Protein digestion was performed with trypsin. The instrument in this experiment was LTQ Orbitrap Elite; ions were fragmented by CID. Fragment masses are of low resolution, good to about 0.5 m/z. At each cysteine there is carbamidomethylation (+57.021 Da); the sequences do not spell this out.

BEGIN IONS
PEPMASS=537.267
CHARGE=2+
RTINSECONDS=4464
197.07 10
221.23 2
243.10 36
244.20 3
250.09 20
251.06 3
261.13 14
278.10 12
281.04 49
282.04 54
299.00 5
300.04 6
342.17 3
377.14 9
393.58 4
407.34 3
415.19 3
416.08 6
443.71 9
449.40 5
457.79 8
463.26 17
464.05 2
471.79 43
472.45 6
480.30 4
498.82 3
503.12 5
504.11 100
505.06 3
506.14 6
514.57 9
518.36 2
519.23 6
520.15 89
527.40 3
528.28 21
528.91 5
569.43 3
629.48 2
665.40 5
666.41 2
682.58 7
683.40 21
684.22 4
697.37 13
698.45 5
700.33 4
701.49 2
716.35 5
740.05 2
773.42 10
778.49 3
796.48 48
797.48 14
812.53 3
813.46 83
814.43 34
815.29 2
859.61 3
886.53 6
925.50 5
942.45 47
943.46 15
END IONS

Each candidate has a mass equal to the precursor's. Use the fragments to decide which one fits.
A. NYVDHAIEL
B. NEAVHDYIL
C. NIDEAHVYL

Answer: A

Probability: 99%
Interpreted peaks:
697.37: y6
796.48: y7
480.30: y8++
278.10: b2
377.14: b3
700.33: b6
813.46: b7
942.45: b8
243.10: y2-H2O
778.49: y7-H2O
925.50: b8-NH3
250.09: a2
261.13: y2 or b2-NH3
528.28: p-H2O++
698.45: y6 isotope
701.49: b6 isotope
797.48: y7 isotope
814.43: b7 isotope
943.46: b8 isotope